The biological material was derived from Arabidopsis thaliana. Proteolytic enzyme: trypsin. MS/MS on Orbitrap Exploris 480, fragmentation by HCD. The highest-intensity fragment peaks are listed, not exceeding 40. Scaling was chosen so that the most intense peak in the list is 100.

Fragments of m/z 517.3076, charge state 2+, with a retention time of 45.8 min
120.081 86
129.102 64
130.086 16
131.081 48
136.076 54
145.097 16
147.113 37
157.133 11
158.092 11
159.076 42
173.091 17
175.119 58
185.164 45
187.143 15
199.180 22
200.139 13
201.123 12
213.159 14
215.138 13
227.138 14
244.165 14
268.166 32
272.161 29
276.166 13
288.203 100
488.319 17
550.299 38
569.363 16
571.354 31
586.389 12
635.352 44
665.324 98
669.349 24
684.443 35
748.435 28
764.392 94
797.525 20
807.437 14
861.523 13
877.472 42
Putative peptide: ATLIM[Oxidation]VLTR - 99%
Mods: oxidation on M5 | Monoisotopic mass: 1032.6002 Da | Error: +0.5 ppm | Matched intensity: 25% | Protein match: Pyruvate kinase (AXX17_At5g55530, A0A178UH02) | Stretches of unproven order: A1-T2, V6-L7
Peak identities:
145.097: a2
158.092: y1-17
173.091: b2
175.119: y1
268.166: b3-18
276.166: y2
488.319: y4
571.354: y5-64
635.352: y5
684.443: y6-64
748.435: y6
797.525: y7-64
861.523: y7